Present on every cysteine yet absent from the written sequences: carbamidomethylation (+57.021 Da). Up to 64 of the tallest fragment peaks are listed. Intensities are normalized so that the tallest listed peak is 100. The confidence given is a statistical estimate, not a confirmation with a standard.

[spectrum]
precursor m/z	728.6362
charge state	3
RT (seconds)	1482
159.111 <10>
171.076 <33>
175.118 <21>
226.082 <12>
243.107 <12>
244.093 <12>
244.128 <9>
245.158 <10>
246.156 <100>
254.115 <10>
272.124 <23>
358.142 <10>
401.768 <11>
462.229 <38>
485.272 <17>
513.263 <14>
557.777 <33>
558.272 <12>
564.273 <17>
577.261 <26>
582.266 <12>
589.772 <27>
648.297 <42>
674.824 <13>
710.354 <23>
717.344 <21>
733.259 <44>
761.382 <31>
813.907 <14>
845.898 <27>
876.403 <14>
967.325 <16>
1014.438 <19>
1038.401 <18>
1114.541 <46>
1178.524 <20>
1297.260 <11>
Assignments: 246.156 [y2], 733.259 [b6], 648.297 [y6], 462.229 [y4], 761.382 [y7], 577.261 [y5], 175.118 [y1], 967.325 [b8], 876.403 [y8], 244.093 [int. QD], 243.107 [int. NQ]
Hits:
1. GDRCEDM[Oxidation]SVNQDLADTDAR [secure, 99%]
Modifications: oxidation on M7 | Calculated monoisotopic mass: 2182.8855 Da | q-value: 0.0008 | Stretches of unproven order: G1-D6, M7-S8, V9-Q11, T16-D17

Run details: Taxonomy: Rattus rattus. Exploratory bottom-up proteomics of rat limb bones to see how post-mortem conditions affect bone protein decay over short forensic timescales. Whole carcasses and excised fleshed limbs were exposed on a plastic surface, and defleshed bones were buried in soil. Samples were retrieved at intervals over 28 weeks, with 0-week controls. The sample: material: limb bone; extract: acid-insoluble guanidine hydrochloride extract. The digesting enzyme was trypsin. Instrument for these spectra: Q Exactive HF.